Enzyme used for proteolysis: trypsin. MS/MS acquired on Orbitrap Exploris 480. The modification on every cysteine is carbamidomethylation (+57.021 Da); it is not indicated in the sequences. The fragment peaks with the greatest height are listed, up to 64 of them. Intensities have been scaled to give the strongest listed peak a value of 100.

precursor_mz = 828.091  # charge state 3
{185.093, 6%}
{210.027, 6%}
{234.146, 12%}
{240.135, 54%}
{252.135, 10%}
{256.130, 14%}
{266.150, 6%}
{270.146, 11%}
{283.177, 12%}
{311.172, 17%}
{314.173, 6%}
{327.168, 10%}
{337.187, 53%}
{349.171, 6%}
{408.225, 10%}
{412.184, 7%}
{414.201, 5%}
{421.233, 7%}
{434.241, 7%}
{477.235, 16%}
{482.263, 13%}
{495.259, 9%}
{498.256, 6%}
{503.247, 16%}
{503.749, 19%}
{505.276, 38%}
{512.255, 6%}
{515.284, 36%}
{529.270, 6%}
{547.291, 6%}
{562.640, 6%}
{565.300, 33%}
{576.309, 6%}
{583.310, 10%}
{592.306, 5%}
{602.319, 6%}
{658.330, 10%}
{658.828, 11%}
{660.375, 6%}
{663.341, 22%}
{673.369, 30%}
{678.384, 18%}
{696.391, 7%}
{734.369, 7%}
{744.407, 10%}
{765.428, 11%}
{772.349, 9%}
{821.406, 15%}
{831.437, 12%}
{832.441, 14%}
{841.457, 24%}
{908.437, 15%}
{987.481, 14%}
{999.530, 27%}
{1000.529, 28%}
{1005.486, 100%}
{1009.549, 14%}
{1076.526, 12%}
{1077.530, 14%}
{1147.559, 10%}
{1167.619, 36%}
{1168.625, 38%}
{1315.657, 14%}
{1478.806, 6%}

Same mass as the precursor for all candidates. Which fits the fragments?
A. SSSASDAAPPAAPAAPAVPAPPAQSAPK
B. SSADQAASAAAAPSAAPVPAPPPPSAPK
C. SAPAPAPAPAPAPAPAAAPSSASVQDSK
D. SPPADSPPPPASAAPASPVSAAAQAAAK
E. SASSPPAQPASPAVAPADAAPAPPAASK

Answer: C (SAPAPAPAPAPAPAPAAAPSSASVQDSK).

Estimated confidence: secure, 99%
Fragment ions:
234.146 → y2
240.135 → internal APA
256.130 → b3
266.150 → internal PAP
311.172 → internal APAA
327.168 → b4
337.187 → internal APAP
349.171 → y3
408.225 → internal PAPAA
434.241 → internal PAPAP
477.235 → y4
495.259 → b6
503.247 → y10++
503.749 → y10++ isotope
505.276 → internal PAPAPA
576.309 → y5
592.306 → b7
658.330 → y14++
658.828 → y14++ isotope
663.341 → b8
734.369 → y7
821.406 → y8
831.437 → b10
908.437 → y9
987.481 → y10-H2O
999.530 → b12
1000.529 → b12 isotope
1005.486 → y10
1076.526 → y11
1077.530 → y11 isotope
1147.559 → y12
1167.619 → b14
1168.625 → b14 isotope
1315.657 → y14